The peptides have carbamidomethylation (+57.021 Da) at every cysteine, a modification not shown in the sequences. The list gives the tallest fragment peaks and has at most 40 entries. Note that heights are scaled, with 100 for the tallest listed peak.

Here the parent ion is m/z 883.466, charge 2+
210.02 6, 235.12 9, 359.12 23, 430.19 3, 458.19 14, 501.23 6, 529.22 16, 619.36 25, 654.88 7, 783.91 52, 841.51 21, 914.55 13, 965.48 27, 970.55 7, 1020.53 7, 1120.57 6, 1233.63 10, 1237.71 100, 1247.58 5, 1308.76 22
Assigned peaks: b4 at 359.12 | a5 at 430.19 | b5 at 458.19 | a6 at 501.23 | b6 at 529.22 | y12++ at 619.36 | y13++ at 654.88 | y8 at 841.51 | y9 at 970.55 | y12 at 1237.71 | y13 at 1308.76
Likeliest peptide: AGDDVAPAVEPAVKVEAK (90%)
Theoretical neutral mass: 1764.9258 Da | Bonds covered: 5 of 17 | Measured neutral mass: 1764.917 Da

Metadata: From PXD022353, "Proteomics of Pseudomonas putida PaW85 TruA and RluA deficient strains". The sample comes from Pseudomonas putida KT2440. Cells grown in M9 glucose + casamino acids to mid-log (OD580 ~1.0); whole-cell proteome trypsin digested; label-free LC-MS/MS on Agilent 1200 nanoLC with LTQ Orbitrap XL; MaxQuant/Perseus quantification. Conditions of this sample: strain: PaW85 (KT2440 isogenic); material: whole cells; genotype: wild type; medium: M9 glucose + casamino acids; time: mid-log phase. Enzymatic digestion was performed using trypsin. Data acquired on LTQ Orbitrap XL.